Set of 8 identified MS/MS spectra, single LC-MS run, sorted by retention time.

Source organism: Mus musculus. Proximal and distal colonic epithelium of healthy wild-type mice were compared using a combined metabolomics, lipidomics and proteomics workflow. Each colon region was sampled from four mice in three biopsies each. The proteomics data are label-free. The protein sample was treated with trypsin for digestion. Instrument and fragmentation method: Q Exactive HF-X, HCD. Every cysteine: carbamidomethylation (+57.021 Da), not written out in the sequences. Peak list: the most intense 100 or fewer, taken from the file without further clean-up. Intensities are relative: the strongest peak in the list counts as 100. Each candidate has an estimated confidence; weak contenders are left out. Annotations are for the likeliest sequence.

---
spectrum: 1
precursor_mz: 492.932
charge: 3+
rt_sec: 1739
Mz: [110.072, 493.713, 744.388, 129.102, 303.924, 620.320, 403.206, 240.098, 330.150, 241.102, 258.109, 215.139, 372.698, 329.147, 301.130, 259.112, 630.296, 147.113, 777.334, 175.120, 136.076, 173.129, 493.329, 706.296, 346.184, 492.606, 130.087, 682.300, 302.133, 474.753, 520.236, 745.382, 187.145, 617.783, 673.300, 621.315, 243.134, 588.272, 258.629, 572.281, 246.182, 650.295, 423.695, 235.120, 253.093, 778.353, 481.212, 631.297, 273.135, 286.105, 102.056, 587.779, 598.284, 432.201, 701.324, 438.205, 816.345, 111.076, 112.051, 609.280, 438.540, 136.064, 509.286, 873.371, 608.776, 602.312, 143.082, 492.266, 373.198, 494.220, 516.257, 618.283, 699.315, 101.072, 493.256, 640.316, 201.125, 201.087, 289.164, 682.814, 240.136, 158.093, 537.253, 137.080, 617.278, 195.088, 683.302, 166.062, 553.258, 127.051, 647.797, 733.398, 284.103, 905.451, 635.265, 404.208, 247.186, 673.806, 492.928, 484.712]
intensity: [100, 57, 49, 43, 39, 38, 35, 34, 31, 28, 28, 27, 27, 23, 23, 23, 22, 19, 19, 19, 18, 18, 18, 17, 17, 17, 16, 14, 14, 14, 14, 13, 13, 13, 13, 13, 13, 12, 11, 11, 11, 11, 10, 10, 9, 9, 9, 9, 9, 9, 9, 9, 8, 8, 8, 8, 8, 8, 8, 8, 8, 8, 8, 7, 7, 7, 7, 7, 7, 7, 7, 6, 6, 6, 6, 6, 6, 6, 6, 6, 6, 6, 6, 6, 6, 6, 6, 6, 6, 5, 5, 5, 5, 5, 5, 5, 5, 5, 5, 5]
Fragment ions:
  147.11 y1 +K
  744.39 y6
  372.70 y6^2+
  235.12 b2 +HP
  620.32 b6
  733.40 b7 +I
  129.10 y1-18
  130.09 y1-17
  602.31 b6-18
  492.93 precursor^3+
  598.28 internal PEENK
  101.07 Imm-Q
  102.06 Imm-E
  110.07 Imm-H
  111.08 Imm-H 13C
  373.20 y6^2+ 13C
First choice: HPVTGQIPEENKK
Match confidence: very strong, 99%
Chemical formula: C64H105N19O21
Monoisotopic mass: 1475.7732 Da
Cleavages seen: 4 of 12
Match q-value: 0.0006
Protein's organism: Mus musculus

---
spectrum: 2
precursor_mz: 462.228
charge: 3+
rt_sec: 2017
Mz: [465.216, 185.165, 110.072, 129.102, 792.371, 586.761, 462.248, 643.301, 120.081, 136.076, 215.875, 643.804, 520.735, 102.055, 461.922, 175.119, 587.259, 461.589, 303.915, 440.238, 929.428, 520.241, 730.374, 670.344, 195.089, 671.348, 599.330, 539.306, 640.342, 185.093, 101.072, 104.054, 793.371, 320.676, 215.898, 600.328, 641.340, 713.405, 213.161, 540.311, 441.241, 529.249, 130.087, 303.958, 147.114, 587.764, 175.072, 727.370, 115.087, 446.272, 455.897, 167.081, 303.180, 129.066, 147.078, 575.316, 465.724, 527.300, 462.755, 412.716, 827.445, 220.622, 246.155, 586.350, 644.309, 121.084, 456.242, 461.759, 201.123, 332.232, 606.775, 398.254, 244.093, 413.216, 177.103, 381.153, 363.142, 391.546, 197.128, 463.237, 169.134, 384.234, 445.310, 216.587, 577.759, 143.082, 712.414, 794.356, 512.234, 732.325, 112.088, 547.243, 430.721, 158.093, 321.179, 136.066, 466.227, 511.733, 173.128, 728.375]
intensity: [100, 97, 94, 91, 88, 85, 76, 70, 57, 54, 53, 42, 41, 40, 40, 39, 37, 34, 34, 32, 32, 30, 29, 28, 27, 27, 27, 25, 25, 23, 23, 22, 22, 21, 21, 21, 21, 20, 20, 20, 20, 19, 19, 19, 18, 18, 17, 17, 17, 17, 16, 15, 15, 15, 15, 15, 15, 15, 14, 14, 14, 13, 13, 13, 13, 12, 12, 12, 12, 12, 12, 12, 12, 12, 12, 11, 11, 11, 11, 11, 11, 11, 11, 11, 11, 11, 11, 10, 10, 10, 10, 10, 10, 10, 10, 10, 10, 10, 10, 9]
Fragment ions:
  175.12 y1 +R
  246.16 y2 +A
  446.27 y4 +SI
  575.32 y5 +E
  792.37 y7 +GC
  929.43 y8 +H
  465.22 y8^2+
  529.25 y9^2+ +Q
  586.76 y10^2+ +D
  643.30 y11^2+ +I
  213.16 b2 +VI
  456.24 b4 +DQ
  158.09 y1-17
  520.24 y9-18^2+
  520.74 y9-17^2+
  577.76 y10-18^2+
  185.17 a2
  381.15 internal DQH
  101.07 Imm-Q
  102.06 Imm-E
  110.07 Imm-H
  112.09 Imm-R-17
  587.26 y10^2+ 13C
  587.76 y10^2+ 13C2
  643.80 y11^2+ 13C
  644.31 y11^2+ 13C2
  793.37 y7 13C
First choice: VIDQHGCESIAR
Match confidence: very strong, 99%
Chemical formula: C56H93N19O20S
Monoisotopic mass: 1383.6565 Da
Cleavages seen: 9 of 11
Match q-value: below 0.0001
Protein's organism: Mus musculus
Probably co-isolated: RQVQSLMVHQR, charge 3, m/z 461.26; its peaks: y2 303.18, b3 384.23, y3 440.24, y4 539.31, b5 599.33, y5 670.34, b6 712.41

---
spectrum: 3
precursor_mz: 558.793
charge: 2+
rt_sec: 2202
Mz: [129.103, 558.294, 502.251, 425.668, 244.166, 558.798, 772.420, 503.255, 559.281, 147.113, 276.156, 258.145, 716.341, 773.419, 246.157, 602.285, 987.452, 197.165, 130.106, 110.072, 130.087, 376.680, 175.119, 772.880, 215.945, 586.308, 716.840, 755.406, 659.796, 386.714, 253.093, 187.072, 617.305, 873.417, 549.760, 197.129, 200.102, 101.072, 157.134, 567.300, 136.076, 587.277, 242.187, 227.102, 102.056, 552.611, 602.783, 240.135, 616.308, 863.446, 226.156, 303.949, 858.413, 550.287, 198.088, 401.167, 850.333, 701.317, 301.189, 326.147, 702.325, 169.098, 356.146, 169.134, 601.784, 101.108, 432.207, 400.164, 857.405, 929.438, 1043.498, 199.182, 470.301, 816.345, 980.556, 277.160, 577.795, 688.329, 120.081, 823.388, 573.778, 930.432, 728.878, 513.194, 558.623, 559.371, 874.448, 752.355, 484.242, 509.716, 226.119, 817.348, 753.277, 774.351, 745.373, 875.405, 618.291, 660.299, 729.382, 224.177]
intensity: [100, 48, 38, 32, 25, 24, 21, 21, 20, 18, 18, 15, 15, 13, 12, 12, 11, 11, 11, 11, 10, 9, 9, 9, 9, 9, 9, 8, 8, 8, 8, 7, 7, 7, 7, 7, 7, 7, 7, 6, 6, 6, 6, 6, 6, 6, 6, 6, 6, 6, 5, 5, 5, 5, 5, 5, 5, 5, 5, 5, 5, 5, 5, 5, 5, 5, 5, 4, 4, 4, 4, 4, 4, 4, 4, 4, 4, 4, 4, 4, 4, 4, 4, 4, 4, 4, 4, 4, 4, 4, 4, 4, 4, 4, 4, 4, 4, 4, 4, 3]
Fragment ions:
  147.11 y1 +K
  244.17 y2 +P
  875.41 y8
  242.19 b2 +KL
  774.35 b7
  873.42 b8 +V
  129.10 y1-18
  130.09 y1-17
  226.16 y2-18
  224.18 b2-18
  101.11 a1
  550.29 precursor-17^2+
  130.11 y1-18 13C
First choice: KLCADDAVPK
Match confidence: strong, 90%
Chemical formula: C47H81N13O16S
Monoisotopic mass: 1115.5645 Da
Cleavages seen: 4 of 9
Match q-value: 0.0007
Protein's organism: Mus musculus

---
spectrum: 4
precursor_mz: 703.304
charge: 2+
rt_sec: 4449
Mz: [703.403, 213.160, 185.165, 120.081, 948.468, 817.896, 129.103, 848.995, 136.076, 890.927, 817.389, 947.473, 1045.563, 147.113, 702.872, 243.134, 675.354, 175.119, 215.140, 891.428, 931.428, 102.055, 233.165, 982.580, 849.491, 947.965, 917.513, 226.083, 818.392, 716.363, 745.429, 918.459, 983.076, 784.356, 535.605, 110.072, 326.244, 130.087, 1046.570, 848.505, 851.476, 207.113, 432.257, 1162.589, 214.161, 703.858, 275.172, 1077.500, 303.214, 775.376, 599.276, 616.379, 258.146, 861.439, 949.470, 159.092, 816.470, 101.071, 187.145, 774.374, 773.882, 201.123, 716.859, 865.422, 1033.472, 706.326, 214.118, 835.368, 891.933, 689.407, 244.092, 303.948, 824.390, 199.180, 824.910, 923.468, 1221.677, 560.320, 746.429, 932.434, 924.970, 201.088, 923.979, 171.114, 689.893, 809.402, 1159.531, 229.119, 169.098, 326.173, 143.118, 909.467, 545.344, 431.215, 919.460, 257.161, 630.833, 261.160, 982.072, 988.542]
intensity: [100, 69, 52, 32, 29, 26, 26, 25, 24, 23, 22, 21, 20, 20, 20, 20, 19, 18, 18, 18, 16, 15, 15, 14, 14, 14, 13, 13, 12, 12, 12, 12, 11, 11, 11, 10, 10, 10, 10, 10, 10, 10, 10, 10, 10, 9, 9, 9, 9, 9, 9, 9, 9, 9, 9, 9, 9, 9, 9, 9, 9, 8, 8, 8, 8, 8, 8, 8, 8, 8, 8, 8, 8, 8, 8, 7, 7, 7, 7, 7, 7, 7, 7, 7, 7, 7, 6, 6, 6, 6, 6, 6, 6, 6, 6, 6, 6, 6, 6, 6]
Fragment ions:
  147.11 y1 +K
  275.17 y2 +Q
  560.32 y4 +WV
  675.35 y5 +D
  861.44 y6 +W
  431.22 y6^2+
  918.46 y7 +G
  1033.47 y8 +D
  244.09 b2 +EN
  129.10 y1-18
  130.09 y1-17
  257.16 y2-18
  258.15 y2-17
  226.08 b2-18
  102.06 a1
  101.07 Imm-Q
  159.09 Imm-W
  919.46 y7 13C
First choice: ENEDGWDWVQK
Match confidence: strong, 90%
Chemical formula: C62H84N16O22
Monoisotopic mass: 1404.5946 Da
Cleavages seen: 8 of 10
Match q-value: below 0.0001
Protein's organism: Mus musculus

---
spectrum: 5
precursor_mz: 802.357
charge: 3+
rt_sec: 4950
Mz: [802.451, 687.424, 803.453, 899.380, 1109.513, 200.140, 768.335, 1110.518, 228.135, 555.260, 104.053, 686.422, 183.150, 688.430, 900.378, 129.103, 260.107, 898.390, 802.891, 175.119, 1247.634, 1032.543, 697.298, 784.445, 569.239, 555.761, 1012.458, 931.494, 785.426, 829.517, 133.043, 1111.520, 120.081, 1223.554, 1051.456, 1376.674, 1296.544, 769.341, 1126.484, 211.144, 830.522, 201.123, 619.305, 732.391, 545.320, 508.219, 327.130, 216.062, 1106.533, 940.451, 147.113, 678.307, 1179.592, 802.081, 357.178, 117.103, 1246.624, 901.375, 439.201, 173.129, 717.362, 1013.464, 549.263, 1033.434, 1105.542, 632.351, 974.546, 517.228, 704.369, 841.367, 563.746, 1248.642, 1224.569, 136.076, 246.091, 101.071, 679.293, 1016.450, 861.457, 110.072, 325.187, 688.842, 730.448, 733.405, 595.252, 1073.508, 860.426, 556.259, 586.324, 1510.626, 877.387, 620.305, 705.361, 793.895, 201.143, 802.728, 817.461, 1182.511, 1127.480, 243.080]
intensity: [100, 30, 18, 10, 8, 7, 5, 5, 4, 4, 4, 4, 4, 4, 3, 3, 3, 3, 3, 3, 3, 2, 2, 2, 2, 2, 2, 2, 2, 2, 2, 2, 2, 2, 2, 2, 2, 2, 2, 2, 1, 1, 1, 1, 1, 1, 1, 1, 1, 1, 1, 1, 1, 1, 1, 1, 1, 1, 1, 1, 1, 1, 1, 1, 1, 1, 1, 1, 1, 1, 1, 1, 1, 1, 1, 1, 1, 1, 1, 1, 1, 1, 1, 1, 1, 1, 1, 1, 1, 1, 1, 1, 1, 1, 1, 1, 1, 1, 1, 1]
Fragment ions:
  147.11 y1 +K
  569.24 y4 +CFD
  697.30 y5 +Q
  768.34 y6 +A
  899.38 y7 +M
  1012.46 y8 +I
  1109.51 y9 +P
  555.26 y9^2+
  1223.55 y10 +N
  228.14 b2 +NL
  586.32 b5 +KET
  717.36 b6 +M
  877.39 b7 +C
  439.20 b7^2+
  1051.46 b9 +SS
  1182.51 b10 +M
  1296.54 b11 +N
  129.10 y1-18
  679.29 y5-18
  1033.43 b9-18
  517.23 b9-18^2+
  200.14 a2
  325.19 internal NPI
  101.07 Imm-Q
  104.05 Imm-M
  120.08 Imm-F
  133.04 Imm-C(cam)
  201.14 a2 13C
  555.76 y9^2+ 13C
  556.26 y9^2+ 13C2
  769.34 y6 13C
  900.38 y7 13C
  901.38 y7 13C2
  1013.46 y8 13C
  1110.52 y9 13C
  1111.52 y9 13C2
First choice: NLKETMCSSMNPIMAQCFDK
Match confidence: very strong, 99%
Chemical formula: C98H161N27O33S5
Monoisotopic mass: 2404.0354 Da
Cleavages seen: 13 of 19
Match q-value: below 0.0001
Protein's organism: Mus musculus
Probably co-isolated: VCISILHAPGDDPMGYESSAER, charge 3, m/z 802.03; its peaks: y1 175.12, b2 260.11, y5 549.26, y6 678.31, y7 841.37, y8 898.39, y10 1126.48

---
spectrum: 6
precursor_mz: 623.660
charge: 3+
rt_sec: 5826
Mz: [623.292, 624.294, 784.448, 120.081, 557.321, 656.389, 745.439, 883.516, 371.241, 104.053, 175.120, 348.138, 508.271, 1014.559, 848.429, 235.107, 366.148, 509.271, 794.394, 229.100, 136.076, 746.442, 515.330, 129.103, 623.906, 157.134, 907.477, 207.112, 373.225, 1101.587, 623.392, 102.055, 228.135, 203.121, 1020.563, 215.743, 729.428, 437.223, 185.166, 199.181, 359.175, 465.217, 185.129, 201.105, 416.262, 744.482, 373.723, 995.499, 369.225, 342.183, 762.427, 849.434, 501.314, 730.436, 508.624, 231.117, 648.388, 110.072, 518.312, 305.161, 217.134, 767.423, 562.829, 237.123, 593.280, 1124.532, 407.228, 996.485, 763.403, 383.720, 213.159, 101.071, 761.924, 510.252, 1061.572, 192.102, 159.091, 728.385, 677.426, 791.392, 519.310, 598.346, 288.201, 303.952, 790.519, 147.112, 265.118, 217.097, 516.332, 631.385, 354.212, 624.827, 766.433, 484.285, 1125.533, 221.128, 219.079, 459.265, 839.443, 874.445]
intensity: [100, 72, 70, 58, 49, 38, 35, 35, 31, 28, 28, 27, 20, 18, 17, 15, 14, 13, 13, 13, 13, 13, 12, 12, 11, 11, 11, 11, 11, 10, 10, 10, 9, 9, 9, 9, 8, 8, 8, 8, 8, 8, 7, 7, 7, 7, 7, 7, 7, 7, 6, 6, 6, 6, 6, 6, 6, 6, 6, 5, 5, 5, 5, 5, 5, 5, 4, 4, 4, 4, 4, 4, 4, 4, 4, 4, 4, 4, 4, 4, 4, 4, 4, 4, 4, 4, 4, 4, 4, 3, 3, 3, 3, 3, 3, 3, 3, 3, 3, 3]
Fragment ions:
  175.12 y1 +R
  288.20 y2 +L
  501.31 y4 +NV
  648.39 y5 +F
  745.44 y6 +P
  373.23 y6^2+
  484.29 b4
  791.39 b7 +YSG
  848.43 b8 +G
  995.50 b9 +F
  1124.53 b10 +E
  359.18 b6-17^2+
  102.06 Imm-E
  120.08 Imm-F
  136.08 Imm-Y
  373.72 y6^2+ 13C
  746.44 y6 13C
  849.43 b8 13C
  1125.53 b10 13C
First choice: LRVDYSGGFEPFNVLR
Match confidence: very strong, 99%
Chemical formula: C86H129N23O24
Monoisotopic mass: 1867.9581 Da
Cleavages seen: 9 of 15
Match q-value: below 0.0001
Protein's organism: Mus musculus
Probably co-isolated: LIPHAVLPPTVDVVALGR, charge 3, m/z 623.05; its peaks: y4 416.26, y5 515.33, y7 729.43, b7 744.48

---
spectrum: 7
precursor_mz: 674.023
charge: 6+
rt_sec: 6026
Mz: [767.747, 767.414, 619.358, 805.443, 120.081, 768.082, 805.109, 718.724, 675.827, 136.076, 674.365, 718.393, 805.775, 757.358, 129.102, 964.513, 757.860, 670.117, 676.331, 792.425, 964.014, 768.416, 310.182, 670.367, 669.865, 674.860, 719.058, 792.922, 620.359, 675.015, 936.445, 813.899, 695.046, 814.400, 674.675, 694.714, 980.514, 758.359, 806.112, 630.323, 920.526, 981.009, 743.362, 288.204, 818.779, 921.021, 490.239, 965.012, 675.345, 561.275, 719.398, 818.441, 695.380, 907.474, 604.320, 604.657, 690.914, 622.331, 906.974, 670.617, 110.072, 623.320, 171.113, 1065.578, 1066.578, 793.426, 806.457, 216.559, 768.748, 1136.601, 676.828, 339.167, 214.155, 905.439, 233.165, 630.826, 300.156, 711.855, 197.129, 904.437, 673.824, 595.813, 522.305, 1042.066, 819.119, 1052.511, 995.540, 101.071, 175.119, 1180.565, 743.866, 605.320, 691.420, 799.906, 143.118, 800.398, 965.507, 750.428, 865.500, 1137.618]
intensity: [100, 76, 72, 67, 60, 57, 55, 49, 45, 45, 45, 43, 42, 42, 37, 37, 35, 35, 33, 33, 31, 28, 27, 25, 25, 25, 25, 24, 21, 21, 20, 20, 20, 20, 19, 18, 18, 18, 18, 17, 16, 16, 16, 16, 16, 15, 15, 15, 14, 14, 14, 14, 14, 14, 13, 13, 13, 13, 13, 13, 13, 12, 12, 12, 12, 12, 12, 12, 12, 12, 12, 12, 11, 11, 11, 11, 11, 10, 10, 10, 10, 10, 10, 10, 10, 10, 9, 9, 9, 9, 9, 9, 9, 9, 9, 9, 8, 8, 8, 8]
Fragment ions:
  175.12 y1 +R
  288.20 y2 +L
  690.91 y11^2+
  920.53 y15^2+
  694.71 y17^3+ +NQ
  718.39 y18^3+ +A
  767.41 y19^3+ +F
  805.11 y20^3+ +L
  171.11 b2 +AV
  595.81 b11^2+
  675.83 b12^2+ +C
  757.36 b13^2+ +Y
  813.90 b14^2+ +L
  143.12 a2
  101.07 Imm-Q
  110.07 Imm-H
  120.08 Imm-F
  136.08 Imm-Y
  676.33 b12^2+ 13C
  676.83 b12^2+ 13C2
  691.42 y11^2+ 13C
  695.05 y17^3+ 13C
  695.38 y17^3+ 13C2
  718.72 y18^3+ 13C
  719.06 y18^3+ 13C2
  719.40 y18^3+ 13C3
  757.86 b13^2+ 13C
  758.36 b13^2+ 13C2
  767.75 y19^3+ 13C
  768.08 y19^3+ 13C2
  768.42 y19^3+ 13C3
  805.44 y20^3+ 13C
  805.78 y20^3+ 13C2
  806.11 y20^3+ 13C3
  814.40 b14^2+ 13C
  921.02 y15^2+ 13C
First choice: AVLKDPNDHTVCYLLFANQSEKDILLRPELEELR
Match confidence: strong, 90%
Chemical formula: C179H288N48O56S
Monoisotopic mass: 4038.0885 Da
Cleavages seen: 12 of 33
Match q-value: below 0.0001
Protein's organism: Mus musculus

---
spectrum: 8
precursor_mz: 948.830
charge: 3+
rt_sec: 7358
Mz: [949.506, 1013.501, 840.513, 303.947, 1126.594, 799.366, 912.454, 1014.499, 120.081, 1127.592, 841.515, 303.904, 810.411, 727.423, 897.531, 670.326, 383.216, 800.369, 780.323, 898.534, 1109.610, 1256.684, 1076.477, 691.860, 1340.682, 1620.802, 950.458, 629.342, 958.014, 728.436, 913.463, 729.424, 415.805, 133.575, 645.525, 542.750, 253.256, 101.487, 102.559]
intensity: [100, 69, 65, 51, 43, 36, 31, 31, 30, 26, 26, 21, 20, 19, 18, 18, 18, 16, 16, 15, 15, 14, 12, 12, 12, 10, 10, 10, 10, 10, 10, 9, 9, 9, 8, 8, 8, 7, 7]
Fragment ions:
  383.22 y3 +HAR
  670.33 y6 +TAD
  799.37 y7 +E
  912.45 y8 +I
  1013.50 y9 +T
  1126.59 y10 +I
  1340.68 y12 +DV
  727.42 b6
  840.51 b7 +L
  897.53 b8 +G
  1109.61 b10 +PD
  1256.68 b11 +F
  810.41 b14^2+ +FTD
  958.01 b17-18^2+
  120.08 Imm-F
  800.37 y7 13C
  841.52 b7 13C
  898.53 b8 13C
  913.46 y8 13C
  1014.50 y9 13C
  1127.59 y10 13C
First choice: RALCLLLGPDFFTDVITIETADHAR
Match confidence: very strong, 99%
Chemical formula: C127H202N34O38S
Monoisotopic mass: 2843.4640 Da
Cleavages seen: 13 of 24
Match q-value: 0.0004
Protein's organism: Mus musculus